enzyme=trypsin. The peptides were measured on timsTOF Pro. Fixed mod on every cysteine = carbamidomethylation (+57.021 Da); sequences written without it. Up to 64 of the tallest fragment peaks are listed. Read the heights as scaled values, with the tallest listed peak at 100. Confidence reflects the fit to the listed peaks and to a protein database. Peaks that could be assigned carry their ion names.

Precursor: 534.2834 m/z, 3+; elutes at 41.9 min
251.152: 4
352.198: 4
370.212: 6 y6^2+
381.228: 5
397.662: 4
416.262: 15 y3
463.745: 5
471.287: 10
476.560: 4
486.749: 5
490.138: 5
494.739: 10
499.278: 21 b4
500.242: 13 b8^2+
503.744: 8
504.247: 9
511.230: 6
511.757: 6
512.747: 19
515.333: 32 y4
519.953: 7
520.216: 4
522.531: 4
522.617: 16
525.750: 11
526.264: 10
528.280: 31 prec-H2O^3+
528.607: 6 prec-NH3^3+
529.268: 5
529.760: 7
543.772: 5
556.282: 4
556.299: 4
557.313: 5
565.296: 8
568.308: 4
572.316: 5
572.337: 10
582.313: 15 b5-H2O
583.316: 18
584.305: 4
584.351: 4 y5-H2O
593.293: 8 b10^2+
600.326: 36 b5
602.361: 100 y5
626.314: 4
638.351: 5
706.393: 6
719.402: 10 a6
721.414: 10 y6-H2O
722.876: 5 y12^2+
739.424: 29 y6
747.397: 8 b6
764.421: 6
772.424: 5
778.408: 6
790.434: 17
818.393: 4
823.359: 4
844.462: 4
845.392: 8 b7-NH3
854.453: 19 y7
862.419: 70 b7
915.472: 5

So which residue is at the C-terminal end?
Arginine (R)

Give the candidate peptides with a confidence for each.
RGWVTFDHSVQIR (0.99)

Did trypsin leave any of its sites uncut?
Missed after R1; count 1.

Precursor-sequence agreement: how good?
The m/z calculates to 534.2829, so the error is +0.8 ppm.